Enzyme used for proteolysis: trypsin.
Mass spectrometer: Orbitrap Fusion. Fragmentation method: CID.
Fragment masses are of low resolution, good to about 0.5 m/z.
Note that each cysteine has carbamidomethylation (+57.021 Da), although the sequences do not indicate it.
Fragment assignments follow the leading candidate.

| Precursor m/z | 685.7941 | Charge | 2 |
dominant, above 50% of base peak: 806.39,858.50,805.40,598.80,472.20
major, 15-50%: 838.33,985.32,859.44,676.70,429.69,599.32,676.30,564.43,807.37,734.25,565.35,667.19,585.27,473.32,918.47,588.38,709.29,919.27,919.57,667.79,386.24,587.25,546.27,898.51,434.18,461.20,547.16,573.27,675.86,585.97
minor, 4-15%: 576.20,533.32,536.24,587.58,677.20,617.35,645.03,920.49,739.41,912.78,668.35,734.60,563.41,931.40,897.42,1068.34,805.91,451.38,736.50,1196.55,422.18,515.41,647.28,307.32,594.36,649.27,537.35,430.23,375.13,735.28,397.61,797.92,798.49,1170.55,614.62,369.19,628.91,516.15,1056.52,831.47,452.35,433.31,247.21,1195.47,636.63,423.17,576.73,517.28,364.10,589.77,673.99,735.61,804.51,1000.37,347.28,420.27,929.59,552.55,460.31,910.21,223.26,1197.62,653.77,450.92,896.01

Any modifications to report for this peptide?
Modifications to report: none.

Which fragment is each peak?
307.32 → y2+
422.18 → y3+
594.36 → y5+
709.29 → y6+
838.33 → y7+
985.32 → y8+
1056.52 → y9+
1170.55 → y10+
585.97 → y10++
386.24 → b4+
533.32 → b5+
576.20 → y5-H2O+
369.19 → b4-NH3+
515.41 → b5-H2O+
516.15 → b5-NH3+
831.47 → b8-NH3+
931.40 → b9-H2O+
676.70 → prec-H2O++

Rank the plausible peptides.
  ISNAFEDATDCK (0.99)

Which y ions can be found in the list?
y2, y3, y5, y6, y7, y8, y9 and y10.

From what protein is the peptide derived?
Mitogen-activated protein kinase (AB1Y20_005789, A0AB34J0F1), residues 54 to 65.

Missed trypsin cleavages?
Count: 0.